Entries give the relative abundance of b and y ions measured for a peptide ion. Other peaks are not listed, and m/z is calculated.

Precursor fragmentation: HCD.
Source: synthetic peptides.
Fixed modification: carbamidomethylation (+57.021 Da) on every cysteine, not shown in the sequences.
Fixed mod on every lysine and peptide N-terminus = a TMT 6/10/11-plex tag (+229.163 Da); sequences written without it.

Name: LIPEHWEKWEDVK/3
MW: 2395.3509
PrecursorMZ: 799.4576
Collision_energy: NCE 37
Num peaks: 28
343.254 91 b1
376.276 27 y1
410.250 5 b5^2
456.338 86 b2
475.344 57 y2
567.811 1 b7^2
590.371 17 y3
631.879 15 y6^2
682.434 22 b4
696.400 10 y7^2
719.414 16 y4
746.440 10 b8^2
789.440 26 y8^2
819.493 15 b5
839.479 3 b9^2
857.969 29 y9^2
904.001 8 b10^2
905.493 26 y5
922.491 6 y10^2
961.514 31 b11^2
971.017 100 y11^2
1005.572 5 b6
1011.048 4 b12^2
1027.559 17 y12^2
1134.615 9 b7
1262.751 7 y6
1391.793 7 y7
1577.873 4 y8

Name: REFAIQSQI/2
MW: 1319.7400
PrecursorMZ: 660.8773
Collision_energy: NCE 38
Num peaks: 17
132.102 7 y1
260.160 9 y2
347.193 7 y3
367.213 28 b4^2
386.271 10 b1
423.755 29 b5^2
475.251 2 y4
487.785 100 b6^2
515.314 7 b2
531.301 46 b7^2
595.330 39 b8^2
662.382 5 b3
733.419 23 b4
846.503 23 b5
974.562 18 b6
1061.594 8 b7
1189.653 3 b8

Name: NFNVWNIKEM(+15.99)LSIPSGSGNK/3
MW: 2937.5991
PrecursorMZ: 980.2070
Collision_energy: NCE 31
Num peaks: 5
691.394 25 y5
802.453 12 b9^2
875.478 100 y7
976.029 25 b12^2
1032.571 25 b13^2

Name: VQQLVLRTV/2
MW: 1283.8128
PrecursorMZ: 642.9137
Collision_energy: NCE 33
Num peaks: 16
118.086 2 y1
219.134 19 y2
329.239 63 b1
375.235 12 y3
457.297 24 b2
488.319 12 y4
533.850 100 b7^2
584.374 33 b8^2
585.356 35 b3
587.388 12 y5
698.440 39 b4
700.472 12 y6
797.508 47 b5
828.530 16 y7
910.592 19 b6
956.589 45 y8

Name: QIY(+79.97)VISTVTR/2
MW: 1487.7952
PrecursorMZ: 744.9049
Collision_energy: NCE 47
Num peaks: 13
175.119 86 y1
276.167 21 y2
358.229 100 b1
375.235 13 y3
471.313 71 b2
476.283 12 y4
563.315 15 y5
676.399 8 y6
714.343 59 b3
775.467 5 y7
813.411 32 b4
926.495 8 b5
1131.581 3 y9

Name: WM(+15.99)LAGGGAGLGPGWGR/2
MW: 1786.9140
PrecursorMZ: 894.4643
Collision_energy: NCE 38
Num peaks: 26
175.119 36 y1
232.140 18 y2
416.250 100 b1
418.220 9 y3
475.241 4 y4
563.285 22 b2
572.294 22 y5
629.315 23 y6
676.369 9 b3
742.399 6 y7
747.406 9 b4
799.421 11 y8
804.428 3 b5
861.449 3 b6
870.458 6 y9
918.471 3 b7
927.480 7 y10
984.501 11 y11
989.508 3 b8
1041.522 37 y12
1046.529 7 b9
1112.560 35 y13
1159.613 3 b10
1216.635 3 b11
1225.644 20 y14
1372.679 2 y15

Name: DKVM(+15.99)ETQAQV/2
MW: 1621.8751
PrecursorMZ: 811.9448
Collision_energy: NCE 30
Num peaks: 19
246.145 17 y2
317.182 6 y3
345.197 22 b1
445.241 3 y4
539.304 14 b5^2
546.288 2 y5
589.828 22 b6^2
639.850 20 y9^2
653.857 84 b7^2
689.376 93 b8^2
702.455 5 b2
753.405 100 b9^2
801.523 9 b3
948.559 2 b4
1077.601 5 b5
1178.649 5 b6
1278.693 5 y9
1306.708 7 b7
1377.745 7 b8

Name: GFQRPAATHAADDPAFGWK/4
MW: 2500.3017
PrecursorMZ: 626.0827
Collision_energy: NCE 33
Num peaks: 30
281.681 3 y2^2
359.714 3 b4^2
376.276 27 y1
383.726 4 y4^2
399.223 6 b9^3
422.902 5 b10^3
446.581 6 b11^3
467.771 6 y6^2
479.277 1 b7^2
484.923 10 b12^3
523.265 100 b13^3
529.801 4 b8^2
555.616 47 b14^3
562.355 22 y2
579.295 25 b15^3
598.330 12 b9^2
619.377 61 y3
628.318 2 b16^3
633.849 6 b10^2
647.325 2 b17^3
669.367 4 b11^2
726.881 12 b12^2
766.445 26 y4
784.394 62 b13^2
832.921 4 b14^2
837.482 5 y5
868.439 16 b15^2
934.535 6 y6
941.974 1 b16^2
970.484 2 b17^2

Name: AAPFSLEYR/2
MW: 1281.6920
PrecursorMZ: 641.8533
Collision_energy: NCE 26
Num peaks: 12
175.119 51 y1
301.207 32 b1
338.182 100 y2
372.244 52 b2
616.366 11 b4
667.341 3 y5
703.398 16 b5
816.482 18 b6
911.462 48 y7
945.524 100 b7
982.499 23 y8
1108.588 24 b8

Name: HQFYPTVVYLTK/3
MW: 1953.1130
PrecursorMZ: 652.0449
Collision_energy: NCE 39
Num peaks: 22
248.147 13 b2^2
295.707 2 y3^2
321.682 33 b3^2
367.229 19 b1
376.276 49 y1
403.213 37 b4^2
451.740 5 b5^2
477.323 100 y2
495.288 32 b2
502.264 14 b6^2
551.798 6 b7^2
590.407 54 y3
601.332 2 b8^2
642.356 56 b3
753.471 50 y4
805.419 78 b4
852.539 19 y5
951.608 4 y6
1003.520 9 b6
1102.588 8 b7
1149.708 3 y8
1201.657 5 b8